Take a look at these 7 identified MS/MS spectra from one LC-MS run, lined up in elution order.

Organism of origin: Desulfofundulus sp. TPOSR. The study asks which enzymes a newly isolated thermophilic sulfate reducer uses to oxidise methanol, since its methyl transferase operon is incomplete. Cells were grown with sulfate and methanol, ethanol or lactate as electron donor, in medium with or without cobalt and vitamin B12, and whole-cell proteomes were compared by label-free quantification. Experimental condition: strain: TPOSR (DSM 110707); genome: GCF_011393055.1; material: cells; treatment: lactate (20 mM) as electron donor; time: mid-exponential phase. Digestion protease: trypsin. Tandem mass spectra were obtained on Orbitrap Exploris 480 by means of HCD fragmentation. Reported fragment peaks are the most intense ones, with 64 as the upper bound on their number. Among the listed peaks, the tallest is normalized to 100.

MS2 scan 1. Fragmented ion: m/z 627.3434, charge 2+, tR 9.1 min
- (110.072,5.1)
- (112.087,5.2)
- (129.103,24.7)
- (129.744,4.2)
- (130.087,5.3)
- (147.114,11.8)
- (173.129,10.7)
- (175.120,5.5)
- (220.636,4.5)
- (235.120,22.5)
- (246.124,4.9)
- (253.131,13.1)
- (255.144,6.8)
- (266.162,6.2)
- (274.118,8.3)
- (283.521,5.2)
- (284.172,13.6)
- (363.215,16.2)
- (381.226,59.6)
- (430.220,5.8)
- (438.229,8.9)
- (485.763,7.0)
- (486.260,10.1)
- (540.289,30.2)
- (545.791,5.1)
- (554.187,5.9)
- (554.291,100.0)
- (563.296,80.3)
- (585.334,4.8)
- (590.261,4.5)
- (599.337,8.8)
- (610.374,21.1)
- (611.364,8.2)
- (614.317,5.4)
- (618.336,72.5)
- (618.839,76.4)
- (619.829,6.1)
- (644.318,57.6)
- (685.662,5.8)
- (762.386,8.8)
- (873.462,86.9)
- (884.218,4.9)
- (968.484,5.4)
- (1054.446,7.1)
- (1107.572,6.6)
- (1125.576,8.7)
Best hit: SWRVDTKPHK [0.99]
Neutral mass: 1252.672 Da
Annotated peaks: 110.072 is imm H; 112.087 is imm R-NH3; 129.103 is y(1)-H2O; 130.087 is y(1)-NH3; 147.114 is y(1); 235.120 is internal-PH; 246.124 is a(2); 266.162 is y(2)-H2O; 274.118 is b(2); 284.172 is y(2); 363.215 is y(3)-H2O; 381.226 is y(3); 430.220 is b(3); 485.763 is b(8)++; 554.291 is b(9)++; 610.374 is y(5); 618.336 is p-H2O++; 618.839 is p-NH3++; 644.318 is b(5); 873.462 is b(7); 1107.572 is b(9)

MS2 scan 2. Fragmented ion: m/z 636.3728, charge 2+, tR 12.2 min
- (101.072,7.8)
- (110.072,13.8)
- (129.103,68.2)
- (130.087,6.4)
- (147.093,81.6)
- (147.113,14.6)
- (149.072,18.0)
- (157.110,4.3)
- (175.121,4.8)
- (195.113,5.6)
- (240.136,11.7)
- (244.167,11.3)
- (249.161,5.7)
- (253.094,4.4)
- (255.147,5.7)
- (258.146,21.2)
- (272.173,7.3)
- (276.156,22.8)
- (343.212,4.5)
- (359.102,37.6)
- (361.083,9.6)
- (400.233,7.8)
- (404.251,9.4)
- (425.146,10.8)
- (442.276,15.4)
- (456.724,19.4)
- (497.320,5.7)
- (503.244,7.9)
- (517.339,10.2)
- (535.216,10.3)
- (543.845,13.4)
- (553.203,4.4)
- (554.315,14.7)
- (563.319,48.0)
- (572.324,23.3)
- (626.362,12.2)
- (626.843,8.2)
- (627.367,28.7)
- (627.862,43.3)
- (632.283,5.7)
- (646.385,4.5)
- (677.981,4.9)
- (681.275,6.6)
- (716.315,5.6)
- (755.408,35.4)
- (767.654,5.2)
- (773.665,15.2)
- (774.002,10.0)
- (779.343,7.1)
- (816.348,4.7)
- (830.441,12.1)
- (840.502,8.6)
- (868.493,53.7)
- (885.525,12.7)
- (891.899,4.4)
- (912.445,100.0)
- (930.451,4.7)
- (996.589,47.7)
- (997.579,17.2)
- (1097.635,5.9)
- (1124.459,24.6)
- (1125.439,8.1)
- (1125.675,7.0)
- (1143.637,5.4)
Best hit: RQIVEELKEK [0.99]
Neutral mass: 1270.731 Da
Annotated peaks: 101.072 is imm Q; 129.103 is y(1)-H2O; 130.087 is y(1)-NH3; 147.113 is y(1); 258.146 is y(2)-H2O; 276.156 is y(2); 404.251 is y(3); 497.320 is b(4); 517.339 is y(4); 554.315 is b(9)-H2O++; 563.319 is b(9)++; 626.362 is b(5); 627.367 is p-H2O++; 627.862 is p-NH3++; 646.385 is y(5); 755.408 is b(6); 840.502 is a(7); 868.493 is b(7); 996.589 is b(8); 1097.635 is y(9)-H2O

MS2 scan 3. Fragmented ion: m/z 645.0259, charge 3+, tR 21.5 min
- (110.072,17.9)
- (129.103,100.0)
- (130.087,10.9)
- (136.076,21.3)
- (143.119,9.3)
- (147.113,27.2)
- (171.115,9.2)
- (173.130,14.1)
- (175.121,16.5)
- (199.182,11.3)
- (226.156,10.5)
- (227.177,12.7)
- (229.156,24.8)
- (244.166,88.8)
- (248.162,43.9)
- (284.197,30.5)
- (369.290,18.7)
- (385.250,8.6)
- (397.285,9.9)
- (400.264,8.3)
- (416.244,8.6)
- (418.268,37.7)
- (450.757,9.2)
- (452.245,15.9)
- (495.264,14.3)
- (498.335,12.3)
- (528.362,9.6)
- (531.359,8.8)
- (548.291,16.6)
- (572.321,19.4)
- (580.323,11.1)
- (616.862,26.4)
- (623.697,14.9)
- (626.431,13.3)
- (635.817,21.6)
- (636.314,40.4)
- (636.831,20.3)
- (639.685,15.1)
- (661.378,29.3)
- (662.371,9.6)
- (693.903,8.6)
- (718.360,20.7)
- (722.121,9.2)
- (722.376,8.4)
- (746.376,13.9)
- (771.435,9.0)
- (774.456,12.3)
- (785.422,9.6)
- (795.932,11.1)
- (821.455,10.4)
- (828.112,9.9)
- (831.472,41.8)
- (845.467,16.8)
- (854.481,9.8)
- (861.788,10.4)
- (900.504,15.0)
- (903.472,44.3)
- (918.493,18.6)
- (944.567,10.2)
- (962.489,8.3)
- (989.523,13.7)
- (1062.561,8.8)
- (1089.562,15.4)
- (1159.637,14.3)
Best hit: KYNAAIIGLAM(ox)NEKGVPK [0.99]
Neutral mass: 1932.056 Da
Annotated peaks: 129.103 is y(1)-H2O; 130.087 is y(1)-NH3; 136.076 is imm Y; 147.113 is y(1); 226.156 is y(2)-H2O; 244.166 is y(2); 397.285 is internal-IIGL; 400.264 is y(4); 416.244 is b(8)++; 495.264 is y(9)++; 528.362 is y(5); 548.291 is b(5); 580.323 is y(11)++; 623.697 is p-CH4SO+++; 661.378 is b(6); 771.435 is y(7); 774.456 is b(7); 795.932 is b(15)++; 821.455 is y(16)++; 831.472 is b(8); 845.467 is b(16)++; 854.481 is y(8)-CH4SO; 918.493 is y(8); 944.567 is b(9); 989.523 is y(9); 1159.637 is y(11)

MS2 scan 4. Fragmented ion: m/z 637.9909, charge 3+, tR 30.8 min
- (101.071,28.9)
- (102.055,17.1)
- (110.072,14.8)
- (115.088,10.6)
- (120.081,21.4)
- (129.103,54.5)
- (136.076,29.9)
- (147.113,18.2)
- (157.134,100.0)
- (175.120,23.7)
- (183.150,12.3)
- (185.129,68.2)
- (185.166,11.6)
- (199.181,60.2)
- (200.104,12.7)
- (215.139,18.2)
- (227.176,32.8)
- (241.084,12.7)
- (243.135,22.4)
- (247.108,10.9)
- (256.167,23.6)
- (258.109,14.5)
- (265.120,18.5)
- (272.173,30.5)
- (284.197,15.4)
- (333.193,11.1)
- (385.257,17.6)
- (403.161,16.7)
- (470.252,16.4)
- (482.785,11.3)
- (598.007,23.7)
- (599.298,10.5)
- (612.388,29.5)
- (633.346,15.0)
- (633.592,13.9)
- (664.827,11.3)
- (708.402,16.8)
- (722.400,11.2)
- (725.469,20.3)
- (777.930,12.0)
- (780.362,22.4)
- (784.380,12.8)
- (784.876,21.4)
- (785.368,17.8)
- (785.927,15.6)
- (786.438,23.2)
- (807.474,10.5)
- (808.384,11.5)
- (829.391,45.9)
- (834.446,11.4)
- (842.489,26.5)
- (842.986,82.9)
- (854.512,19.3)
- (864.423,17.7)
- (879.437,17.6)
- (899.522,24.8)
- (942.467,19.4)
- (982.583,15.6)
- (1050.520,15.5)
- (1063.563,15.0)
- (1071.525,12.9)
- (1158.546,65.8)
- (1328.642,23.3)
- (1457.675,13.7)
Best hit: ALAAQEGISELTEEHWK [0.99]
Neutral mass: 1910.951 Da
Annotated peaks: 101.071 is imm Q; 102.055 is imm E; 110.072 is imm H; 129.103 is y(1)-H2O; 147.113 is y(1); 157.134 is a(2); 185.129 is b(2); 256.167 is b(3); 333.193 is y(2); 470.252 is y(3); 599.298 is y(4); 664.827 is y(11)++; 784.380 is y(13)-H2O++; 784.876 is y(13)-NH3++; 829.391 is y(6); 864.423 is y(15)++; 942.467 is y(7); 1071.525 is y(8); 1158.546 is y(9); 1328.642 is y(11); 1457.675 is y(12)

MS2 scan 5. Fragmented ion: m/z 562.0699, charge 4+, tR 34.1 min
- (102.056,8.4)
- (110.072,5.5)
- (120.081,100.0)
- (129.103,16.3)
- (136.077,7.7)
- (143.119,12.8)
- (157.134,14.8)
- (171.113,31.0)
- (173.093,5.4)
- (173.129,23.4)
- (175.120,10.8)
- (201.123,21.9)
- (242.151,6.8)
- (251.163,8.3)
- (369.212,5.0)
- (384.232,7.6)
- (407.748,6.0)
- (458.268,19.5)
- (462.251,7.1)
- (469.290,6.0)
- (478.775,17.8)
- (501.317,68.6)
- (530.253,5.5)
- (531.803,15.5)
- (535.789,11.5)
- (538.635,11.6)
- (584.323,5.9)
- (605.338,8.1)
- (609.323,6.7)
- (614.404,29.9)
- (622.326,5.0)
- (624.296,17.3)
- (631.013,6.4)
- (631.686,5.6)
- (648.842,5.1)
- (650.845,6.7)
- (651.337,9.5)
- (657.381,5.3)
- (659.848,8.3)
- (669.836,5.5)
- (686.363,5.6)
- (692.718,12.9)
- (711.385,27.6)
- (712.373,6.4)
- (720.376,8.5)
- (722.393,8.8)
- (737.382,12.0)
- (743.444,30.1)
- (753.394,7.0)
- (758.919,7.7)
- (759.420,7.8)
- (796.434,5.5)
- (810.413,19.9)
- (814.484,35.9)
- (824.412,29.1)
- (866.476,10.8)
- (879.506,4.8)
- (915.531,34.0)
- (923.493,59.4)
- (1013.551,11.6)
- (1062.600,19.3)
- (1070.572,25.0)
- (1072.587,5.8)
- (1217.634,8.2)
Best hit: IGALARPEDIFFTAELPKTR [0.90]
Neutral mass: 2244.250 Da
Annotated peaks: 102.056 is imm E; 120.081 is imm F; 143.119 is a(2); 171.113 is b(2); 173.093 is internal-TA; 175.120 is y(1); 242.151 is b(3); 251.163 is y(4)++; 407.748 is y(7)++; 458.268 is y(8)++; 462.251 is b(9)++; 501.317 is y(4); 531.803 is y(9)++; 605.338 is y(10)++; 614.404 is y(5); 631.013 is y(16)+++; 711.385 is y(19)+++; 743.444 is y(6); 814.484 is y(7); 915.531 is y(8); 923.493 is b(9); 1062.600 is y(9)

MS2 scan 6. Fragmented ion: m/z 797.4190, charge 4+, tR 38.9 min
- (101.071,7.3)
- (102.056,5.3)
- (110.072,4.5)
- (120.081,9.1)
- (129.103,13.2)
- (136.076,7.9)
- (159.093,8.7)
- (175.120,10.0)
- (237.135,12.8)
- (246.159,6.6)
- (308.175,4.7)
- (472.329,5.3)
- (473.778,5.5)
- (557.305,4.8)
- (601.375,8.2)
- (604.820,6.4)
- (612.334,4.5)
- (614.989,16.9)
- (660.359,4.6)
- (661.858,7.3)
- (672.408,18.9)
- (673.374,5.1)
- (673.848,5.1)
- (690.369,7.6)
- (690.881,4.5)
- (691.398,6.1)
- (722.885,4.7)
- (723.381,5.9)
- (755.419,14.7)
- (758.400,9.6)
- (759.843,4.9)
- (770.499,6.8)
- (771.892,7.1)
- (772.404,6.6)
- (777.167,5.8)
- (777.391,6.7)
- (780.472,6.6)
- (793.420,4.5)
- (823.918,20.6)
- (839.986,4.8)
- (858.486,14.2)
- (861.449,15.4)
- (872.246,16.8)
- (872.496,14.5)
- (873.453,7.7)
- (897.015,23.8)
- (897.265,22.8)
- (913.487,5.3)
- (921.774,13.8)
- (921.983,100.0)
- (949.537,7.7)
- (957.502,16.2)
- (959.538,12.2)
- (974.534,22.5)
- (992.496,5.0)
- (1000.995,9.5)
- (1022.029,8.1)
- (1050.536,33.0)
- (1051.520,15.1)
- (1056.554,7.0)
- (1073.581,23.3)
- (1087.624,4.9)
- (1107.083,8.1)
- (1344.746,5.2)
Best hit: VHASSGTTGKPTVVGYTQNDINTWAELIAR [0.90]
Neutral mass: 3185.647 Da
Annotated peaks: 101.071 is imm Q; 102.056 is imm E; 110.072 is imm H; 136.076 is imm Y; 159.093 is imm W; 175.120 is y(1); 237.135 is b(2); 246.159 is y(2); 308.175 is b(3); 472.329 is y(4); 601.375 is y(5); 612.334 is b(13)++; 661.858 is b(14)++; 672.408 is y(6); 690.369 is b(15)++; 771.892 is b(16)++; 772.404 is y(13)++; 858.486 is y(7); 959.538 is y(8); 992.496 is b(20)-NH3++; 1000.995 is b(20)++; 1056.554 is y(9)-NH3; 1073.581 is y(9)

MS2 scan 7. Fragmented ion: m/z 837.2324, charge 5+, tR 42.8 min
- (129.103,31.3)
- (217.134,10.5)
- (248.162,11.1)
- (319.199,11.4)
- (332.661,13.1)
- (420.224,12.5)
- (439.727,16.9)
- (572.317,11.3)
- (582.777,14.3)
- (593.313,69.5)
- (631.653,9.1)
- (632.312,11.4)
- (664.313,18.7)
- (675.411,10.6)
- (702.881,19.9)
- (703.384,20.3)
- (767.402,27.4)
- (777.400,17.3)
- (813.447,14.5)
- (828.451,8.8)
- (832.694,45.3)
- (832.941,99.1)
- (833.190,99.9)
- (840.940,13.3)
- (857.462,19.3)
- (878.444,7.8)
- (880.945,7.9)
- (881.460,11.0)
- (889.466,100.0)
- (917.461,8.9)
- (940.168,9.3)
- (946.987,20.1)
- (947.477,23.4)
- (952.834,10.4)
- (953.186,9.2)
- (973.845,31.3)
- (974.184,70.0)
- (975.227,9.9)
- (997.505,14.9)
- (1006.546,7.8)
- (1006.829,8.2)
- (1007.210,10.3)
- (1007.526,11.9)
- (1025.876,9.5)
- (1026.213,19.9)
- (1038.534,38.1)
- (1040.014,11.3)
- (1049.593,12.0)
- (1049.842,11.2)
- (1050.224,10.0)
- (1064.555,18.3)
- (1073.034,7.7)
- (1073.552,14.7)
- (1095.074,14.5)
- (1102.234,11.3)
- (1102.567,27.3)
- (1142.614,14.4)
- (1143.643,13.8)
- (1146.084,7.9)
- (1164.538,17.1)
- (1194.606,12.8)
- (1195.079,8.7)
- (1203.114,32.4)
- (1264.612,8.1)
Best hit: KFGSPM(ox)ITNDGVTIAREIELTDPFENM(ox)GAQLVKEVATK [0.99]
Neutral mass: 4181.126 Da
Annotated peaks: 129.103 is y(1)-H2O; 248.162 is y(2); 319.199 is y(3); 332.661 is b(6)++; 420.224 is b(4); 439.727 is b(8)++; 582.777 is b(11)++; 593.313 is y(16)+++; 631.653 is y(17)+++; 632.312 is b(12)++; 664.313 is b(6); 675.411 is y(6); 702.881 is y(13)++; 703.384 is y(13)++ M+1; 767.402 is y(14)++; 777.400 is b(7); 840.940 is y(15)++; 857.462 is y(16)-CH4SO++; 878.444 is b(8); 880.945 is y(16)-NH3++; 889.466 is y(16)++; 917.461 is b(17)++; 940.168 is y(25)+++; 946.987 is y(17)++; 973.845 is y(26)+++; 974.184 is y(26)+++ M+1; 997.505 is y(18)++; 1025.876 is y(28)+++; 1026.213 is y(28)+++ M+1; 1038.534 is b(19)++; 1095.074 is b(20)++; 1102.234 is y(30)+++; 1102.567 is y(30)+++ M+1; 1164.538 is b(11); 1194.606 is b(22)-NH3++; 1203.114 is b(22)++